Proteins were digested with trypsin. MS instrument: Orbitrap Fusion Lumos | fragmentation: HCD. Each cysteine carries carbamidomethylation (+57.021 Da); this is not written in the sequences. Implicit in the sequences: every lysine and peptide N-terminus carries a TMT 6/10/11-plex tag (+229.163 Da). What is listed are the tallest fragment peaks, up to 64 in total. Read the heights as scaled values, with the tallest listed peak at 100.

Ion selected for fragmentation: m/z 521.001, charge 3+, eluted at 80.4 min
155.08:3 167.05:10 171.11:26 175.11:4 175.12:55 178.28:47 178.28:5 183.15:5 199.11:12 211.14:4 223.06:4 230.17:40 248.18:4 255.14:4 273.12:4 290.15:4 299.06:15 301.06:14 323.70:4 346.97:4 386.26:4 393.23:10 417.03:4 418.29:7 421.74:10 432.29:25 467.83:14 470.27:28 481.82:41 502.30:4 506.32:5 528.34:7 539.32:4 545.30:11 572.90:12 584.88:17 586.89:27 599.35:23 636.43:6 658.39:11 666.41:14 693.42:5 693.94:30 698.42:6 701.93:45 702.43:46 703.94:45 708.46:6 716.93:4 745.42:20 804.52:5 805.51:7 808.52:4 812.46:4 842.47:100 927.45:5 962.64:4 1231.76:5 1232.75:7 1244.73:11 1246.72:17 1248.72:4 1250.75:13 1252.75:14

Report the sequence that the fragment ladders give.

The precursor sits at m/z 521.001 with charge 3+, so the neutral mass is 1559.981 Da.

y series from the C-terminal end, starting value H2O + H+ (19.018):
y1 175.12: +156.10 = R
y2 290.15: +115.03 = D
y4 502.30: +212.15 = a mass that would fit L/I + V
y5 599.35: +97.05 = P
y6 698.42: +99.07 = V
Between the last y ion and the whole peptide (MH+): 862.57 = a stretch that the mass alone does not identify

b ladder as read from the N-terminus, with a proton (1.007) as the base:
b1 393.23: +392.22 = Y with the terminal +229.16
b2 506.32: +113.09 = L/I
b4 962.64: +456.32 = a mass that would fit K(+229.16) + V

The complement of y 698.42 lies 357.26 from b 506.32: K(+229.16)

Together the steps give YLKVP<gap 212.15>DR, with each open stretch written as its mass. Mass does not tell L from I, so L stands for either.

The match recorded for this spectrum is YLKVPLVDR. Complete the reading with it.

- LV: calculated 212.152, observed 212.15
Peptide mass: 1559.980 Da (calculated).

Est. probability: 0.99
Fragment ions: 175.12 [y1] | 481.82 [b4++] | 230.17 [intact tag] | 693.94 [b8++] | 586.89 [b6++] | 432.29 [b3++] | 599.35 [y5] | 584.88 [y8++] | 393.23 [b1] | 528.34 [y7++] | 698.42 [y6] | 636.43 [b7++] | 506.32 [b2] | 962.64 [b4] | 290.15 [y2] | 273.12 [y2-NH3] | 502.30 [y4]